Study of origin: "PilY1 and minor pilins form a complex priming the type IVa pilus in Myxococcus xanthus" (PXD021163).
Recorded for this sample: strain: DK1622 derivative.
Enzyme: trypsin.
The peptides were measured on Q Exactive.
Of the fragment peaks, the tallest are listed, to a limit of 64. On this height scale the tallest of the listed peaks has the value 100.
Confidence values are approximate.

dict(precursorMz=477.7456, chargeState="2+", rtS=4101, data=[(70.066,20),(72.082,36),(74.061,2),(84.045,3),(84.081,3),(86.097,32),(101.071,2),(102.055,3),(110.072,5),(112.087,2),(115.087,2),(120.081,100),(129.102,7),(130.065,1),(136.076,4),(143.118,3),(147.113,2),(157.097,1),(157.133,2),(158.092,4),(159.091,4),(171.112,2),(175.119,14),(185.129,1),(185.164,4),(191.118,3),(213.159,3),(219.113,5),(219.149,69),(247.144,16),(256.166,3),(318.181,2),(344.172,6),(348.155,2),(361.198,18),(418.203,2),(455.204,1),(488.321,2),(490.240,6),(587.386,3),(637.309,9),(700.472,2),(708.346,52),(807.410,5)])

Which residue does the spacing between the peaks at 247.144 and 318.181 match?
Gap: 71.037 | Match: alanine (A) | Residue mass: 71.037

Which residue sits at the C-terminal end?
Arginine (R).

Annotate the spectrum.
175.119  y1
361.198  y2
490.240  y3
637.309  y4
708.346  y5
807.410  y6
247.144  b2
318.181  b3
158.092  y1-NH3
344.172  y2-NH3
219.149  a2
143.118  int. VA-CO
171.112  int. VA
191.118  int. AF-CO
219.113  int. AF
348.155  int. AFE
72.082  imm(V)
84.045  imm(E-H2O)
102.055  imm(E)
112.087  imm(R-NH3)
120.081  imm(F)
159.091  imm(W)

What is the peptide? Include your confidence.
FVAFEWR
How sure: 99%

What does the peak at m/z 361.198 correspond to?
Ion y2 is the peak at m/z 361.198: the last 2 residues (WR), charge 1+.

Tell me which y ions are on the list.
y1, y2, y3, y4, y5 and y6.

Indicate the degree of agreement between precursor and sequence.
The expected m/z is 477.7452, making the error +0.7 ppm.